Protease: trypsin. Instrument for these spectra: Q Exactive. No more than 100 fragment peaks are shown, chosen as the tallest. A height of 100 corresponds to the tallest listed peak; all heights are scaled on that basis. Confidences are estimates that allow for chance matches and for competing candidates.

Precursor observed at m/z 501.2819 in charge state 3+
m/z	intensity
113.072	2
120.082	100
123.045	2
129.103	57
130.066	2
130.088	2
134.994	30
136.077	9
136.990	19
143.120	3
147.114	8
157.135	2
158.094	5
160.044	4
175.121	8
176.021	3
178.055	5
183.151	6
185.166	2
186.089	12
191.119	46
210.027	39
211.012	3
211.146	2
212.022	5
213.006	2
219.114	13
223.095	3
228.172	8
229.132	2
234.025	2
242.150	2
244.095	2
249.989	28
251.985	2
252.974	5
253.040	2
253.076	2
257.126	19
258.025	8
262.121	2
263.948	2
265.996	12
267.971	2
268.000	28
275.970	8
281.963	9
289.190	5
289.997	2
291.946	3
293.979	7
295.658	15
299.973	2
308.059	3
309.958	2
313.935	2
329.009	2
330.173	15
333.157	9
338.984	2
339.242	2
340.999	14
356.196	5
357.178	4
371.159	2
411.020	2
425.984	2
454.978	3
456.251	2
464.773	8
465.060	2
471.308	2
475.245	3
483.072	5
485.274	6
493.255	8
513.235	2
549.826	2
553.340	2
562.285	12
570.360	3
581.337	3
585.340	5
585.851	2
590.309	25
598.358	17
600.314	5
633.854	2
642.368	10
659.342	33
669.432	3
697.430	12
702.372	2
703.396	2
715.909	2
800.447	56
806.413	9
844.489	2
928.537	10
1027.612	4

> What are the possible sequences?
AFNAAVKPLPGFNR (very high)

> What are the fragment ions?
175.121	y1
493.255	y4
590.309	y5
295.658	y5²⁺
703.396	y6
800.447	y7
928.537	y8
464.773	y8²⁺
1027.612	y9
549.826	y10²⁺
585.340	y11²⁺
642.368	y12²⁺
715.909	y13²⁺
219.114	b2
333.157	b3
158.094	y1-NH3
475.245	y4-H2O
633.854	y12-NH3²⁺
191.119	a2
242.150	internal AAV
257.126	internal NAA
339.242	internal KPL
356.196	internal NAAV
120.082	imm. F
Likely co-fragmented peptide: KIDQLVFPSADAAK (3+, m/z 501.61): y1 147.114, y3 289.190, b4 485.274, y6 562.285, b5 598.358, y7 659.342, b6 697.430, y8 806.413